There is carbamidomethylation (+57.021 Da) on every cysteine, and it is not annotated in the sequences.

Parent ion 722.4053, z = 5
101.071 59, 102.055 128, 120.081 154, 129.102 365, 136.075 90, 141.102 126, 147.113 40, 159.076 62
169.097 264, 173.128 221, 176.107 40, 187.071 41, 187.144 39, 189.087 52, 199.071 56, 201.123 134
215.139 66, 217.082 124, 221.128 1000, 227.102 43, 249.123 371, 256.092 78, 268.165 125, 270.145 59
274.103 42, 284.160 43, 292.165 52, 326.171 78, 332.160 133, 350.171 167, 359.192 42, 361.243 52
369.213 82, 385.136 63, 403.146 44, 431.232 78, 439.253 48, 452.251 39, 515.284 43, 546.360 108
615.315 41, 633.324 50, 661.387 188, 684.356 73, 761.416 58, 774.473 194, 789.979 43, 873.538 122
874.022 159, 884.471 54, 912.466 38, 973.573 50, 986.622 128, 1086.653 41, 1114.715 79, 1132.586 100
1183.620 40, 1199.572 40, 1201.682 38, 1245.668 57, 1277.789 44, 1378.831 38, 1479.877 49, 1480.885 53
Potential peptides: {"TFTVTEKPEVIDASELTPAVTTYKLVIN[Deamidated]GKTLK": 0.98}
Formula: C164H271N37O53
Calculated mass: 3606.9648 Da
Source protein: Immunoglobulin G-binding protein G (spg, P06654)
Residues: 277-309
Order not shown by the fragments: T1-F2, V4-V10, D12-T17, P18-A19, G29-K30, T31-L32
Peak annotations: 221.128 a2 | 249.123 b2 | 129.102 y1-18 | 169.097 internal PA | 173.128 internal TV-28 | 774.473 y7 | 661.387 y6 | 350.171 b3 | 874.022 y16^2 | 120.081 imm. F | 201.123 internal TV | 332.160 b3-18 | 102.055 imm. E | 986.622 y9 | 141.102 internal PA-28 | 268.165 internal PAV | 217.082 internal SE | 873.538 y8 | 546.360 y5 | 1132.586 b10 | 136.075 imm. Y | 369.213 internal TPAV | 1114.715 y10 | 256.092 internal DAS-18 | 431.232 b4-18 | 326.171 internal PEV | 215.139 internal LT | 159.076 internal AS | 270.145 internal TPA | 1245.668 b11 | 199.071 internal SE-18 | 1480.885 y13 13C | 292.165 internal YK | 189.087 internal SE-28 | 361.243 y3 | 633.324 internal PAVTTY | 1479.877 y13 | 439.253 internal PEVI | 1277.789 y11 | 403.146 internal DASE | 789.979 y14^2 | 227.102 internal PE | 359.192 internal TEK | 274.103 internal DAS | 187.071 internal DA | 147.113 y1 | 187.144 internal LT-28 | 1378.831 y12

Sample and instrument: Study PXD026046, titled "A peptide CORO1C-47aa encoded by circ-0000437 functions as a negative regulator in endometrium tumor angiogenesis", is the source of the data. The biological material was derived from Homo sapiens. Proteins bound to the tagged peptide were pulled down from two endometrial cancer cell lines with anti-HA antibody and compared with IgG control pull-downs to find interaction partners. The sample: strain: HEC-1-B; material: cells; treatment: anti-HA immunoprecipitation. Proteolysis: trypsin. Instrument used: LTQ Orbitrap Elite. Fragmentation used: HCD.